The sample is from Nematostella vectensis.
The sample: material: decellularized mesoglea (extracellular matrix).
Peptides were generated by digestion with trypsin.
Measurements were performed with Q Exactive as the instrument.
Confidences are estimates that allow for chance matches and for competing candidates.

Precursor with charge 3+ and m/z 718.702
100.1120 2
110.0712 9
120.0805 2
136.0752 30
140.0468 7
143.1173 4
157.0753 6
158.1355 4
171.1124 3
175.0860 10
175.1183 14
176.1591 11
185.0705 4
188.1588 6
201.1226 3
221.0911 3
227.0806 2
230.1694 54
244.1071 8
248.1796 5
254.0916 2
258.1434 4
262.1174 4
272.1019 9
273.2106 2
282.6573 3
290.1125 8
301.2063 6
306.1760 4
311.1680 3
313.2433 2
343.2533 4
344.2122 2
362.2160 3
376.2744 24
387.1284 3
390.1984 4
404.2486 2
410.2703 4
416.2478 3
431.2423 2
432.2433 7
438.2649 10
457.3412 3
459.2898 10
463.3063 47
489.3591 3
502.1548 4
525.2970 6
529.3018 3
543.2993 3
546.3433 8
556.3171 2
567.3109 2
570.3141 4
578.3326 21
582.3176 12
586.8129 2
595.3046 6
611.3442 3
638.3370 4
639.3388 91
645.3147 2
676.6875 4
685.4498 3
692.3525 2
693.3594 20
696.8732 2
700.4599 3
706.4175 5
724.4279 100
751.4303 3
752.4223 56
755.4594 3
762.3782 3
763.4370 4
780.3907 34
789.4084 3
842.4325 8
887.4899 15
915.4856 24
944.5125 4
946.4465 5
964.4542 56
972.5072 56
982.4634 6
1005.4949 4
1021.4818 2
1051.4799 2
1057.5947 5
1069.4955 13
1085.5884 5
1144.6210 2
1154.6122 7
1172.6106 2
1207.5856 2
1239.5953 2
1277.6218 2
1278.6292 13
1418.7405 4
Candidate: (tmt)-AHSGGIYGLSW(ox)SDDSK(tmt) (fairly high)
Chemical formula: C89[13C]8H146N22[15N]2O31 | Share of listed intensity explained: 76% | Cleavages seen: 15 of 15 | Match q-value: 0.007 | Source protein: Actin-interacting protein 1 (NEMVEDRAFT_v1g164461, A7RZB4) | Residues: 236-251 | Species: Nematostella vectensis | Residues whose order the peaks leave open: none
Peak labels: 110.0712 is Imm-H; 136.0752 is Imm-Y; 143.1173 is int GI-CO; 171.1124 is int GI; 201.1226 is int LS; 221.0911 is int YG; 230.1694 is intact tag; 258.1434 is int GLS; 262.1174 is int SW(ox)-CO; 272.1019 is int SW(ox)-H2O; 273.2106 is a1; 282.6573 is b4-H2O²⁺; 290.1125 is int SW(ox); 301.2063 is b1; 311.1680 is b5-H2O²⁺; 376.2744 is y1; 410.2703 is a2; 438.2649 is b2; 463.3063 is y2; 525.2970 is b3; 543.2993 is b9²⁺; 578.3326 is y3; 582.3176 is b4; 586.8129 is b10²⁺; 611.3442 is a5; 639.3388 is b5; 693.3594 is y4; 724.4279 is a6; 752.4223 is b6; 762.3782 is y5-H2O; 780.3907 is y5; 887.4899 is a7; 915.4856 is b7; 944.5125 is a8; 964.4542 is y6-H2O; 972.5072 is b8; 982.4634 is y6; 1051.4799 is y7-H2O; 1057.5947 is a9; 1069.4955 is y7; 1085.5884 is b9; 1154.6122 is b10-H2O; 1239.5953 is y9